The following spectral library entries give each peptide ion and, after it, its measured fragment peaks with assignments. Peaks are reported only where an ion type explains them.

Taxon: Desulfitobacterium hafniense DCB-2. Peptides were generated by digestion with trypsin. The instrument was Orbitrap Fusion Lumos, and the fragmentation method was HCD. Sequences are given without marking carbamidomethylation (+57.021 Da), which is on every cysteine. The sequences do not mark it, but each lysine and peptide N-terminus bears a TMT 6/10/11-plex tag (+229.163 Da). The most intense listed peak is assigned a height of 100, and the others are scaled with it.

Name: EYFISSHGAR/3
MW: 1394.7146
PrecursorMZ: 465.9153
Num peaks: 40
110.072 50 immonium H
120.082 59 immonium F
136.077 13 immonium Y
158.094 6 y1-NH3
167.094 5 internal-HG-CO
175.120 23 y1
195.089 12 internal-HG
197.105 3 internal-SH-CO
220.623 20 y4(2+)
225.100 11 internal-SH
230.172 23 intact tag
246.158 2 y2
264.111 3 internal-SHG-H2O
264.140 6 y5(2+)
266.126 3 internal-HGA
282.122 3 internal-SHG
286.153 5 y3-NH3
294.122 4 internal-SSH-H2O
303.180 39 y3
307.656 3 y6(2+)
312.132 5 internal-SSH
331.220 11 a1
359.215 52 b1
369.154 5 internal-SSHG
423.212 6 y4-NH3
440.239 19 y4
494.285 23 a2
509.262 2 y5-H2O
522.280 100 b2
527.272 24 y5
596.294 7 y6-H2O
597.278 4 y6-NH3
614.304 57 y6
641.354 32 a3
669.349 70 b3
727.388 9 y7
754.438 3 a4
782.434 9 b4
851.456 6 b5-H2O
869.465 5 b5
Probability correct: 99%

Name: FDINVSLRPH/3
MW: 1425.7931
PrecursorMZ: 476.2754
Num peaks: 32
110.072 5 immonium H
112.088 2 immonium R-NH3
120.082 1 immonium F
156.078 10 y1
173.130 4 internal-SL-CO
201.125 2 internal-SL
230.172 6 intact tag
235.121 9 y2-H2O
253.131 17 y2
254.163 3 internal-RP
270.194 3 internal-LR
305.179 2 y5(2+)
349.247 3 a1
357.227 10 internal-SLR
377.242 11 b1
392.207 3 y3-NH3
409.234 4 y3
456.296 2 internal-VSLR
492.269 100 b2
505.292 1 y4-NH3
522.318 14 y4
577.359 6 a3
591.340 1 y5-H2O
592.324 3 y5-NH3
605.354 23 b3
609.351 39 y5
691.402 6 a4
708.419 9 y6
719.398 30 b4
805.437 2 y7-NH3
818.466 1 b5
822.463 3 y7
Probability correct: 99%

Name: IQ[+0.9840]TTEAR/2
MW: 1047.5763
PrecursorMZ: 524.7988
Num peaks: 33
102.056 8 immonium E
112.088 5 immonium R-NH3
158.093 24 y1-NH3
175.120 59 y1
185.093 3 internal-TT-H2O
203.104 3 internal-TT
213.088 3 internal-Q[+0.9840]T-H2O
229.131 18 y2-NH3
230.172 54 intact tag
231.099 6 internal-Q[+0.9840]T
246.158 100 y2
315.261 19 a1
343.257 19 b1
358.174 3 y3-NH3
375.201 3 y3
444.305 7 a2
472.300 29 b2
476.249 4 y4
515.794 6 precursor-H2O(2+)
545.354 4 a3
555.338 6 b3-H2O
573.348 23 b3
577.297 19 y5
646.401 8 a4
656.385 18 b4-H2O
674.396 29 b4
688.329 4 y6-H2O
706.340 24 y6
775.444 22 a5
785.429 9 b5-H2O
803.439 54 b5
846.483 3 a6
874.479 6 b6
Probability correct: 99%

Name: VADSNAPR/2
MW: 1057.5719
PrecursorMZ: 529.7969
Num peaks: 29
112.087 5 immonium R-NH3
158.093 13 y1-NH3
175.120 39 y1
202.083 6 internal-SN
230.171 68 intact tag
255.146 77 y2-NH3
272.173 25 y2
301.245 19 a1
326.184 11 y3-NH3
329.240 19 b1
343.210 10 y3
388.147 5 internal-ADSN
400.278 16 b2
440.227 6 y4-NH3
457.254 5 y4
515.306 61 b3
521.284 5 precursor-NH3(2+)
526.277 4 y5-H2O
544.286 100 y5
574.344 4 a4
584.326 8 b4-H2O
602.338 26 b4
659.314 10 y6
688.386 18 a5
698.372 5 b5-H2O
716.381 69 b5
730.351 31 y7
759.424 21 a6
787.419 36 b6
Probability correct: 99%

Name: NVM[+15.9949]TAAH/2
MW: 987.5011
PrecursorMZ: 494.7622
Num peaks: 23
110.072 60 immonium H
156.078 100 y1
209.105 7 y2-H2O
227.115 17 y2
230.172 8 intact tag
298.153 4 y3
316.220 5 a1
344.216 19 b1
415.289 26 a2
443.285 26 b2
462.762 6 precursor-CH4SO(2+)
526.322 13 b3-CH4SO
590.321 10 b3
627.370 26 b4-CH4SO
663.373 5 a4
673.359 4 b4-H2O
691.369 11 b4
698.407 30 b5-CH4SO
734.410 5 a5
744.394 2 b5-H2O
762.405 10 b5
769.444 15 b6-CH4SO
833.442 3 b6
Probability correct: 99%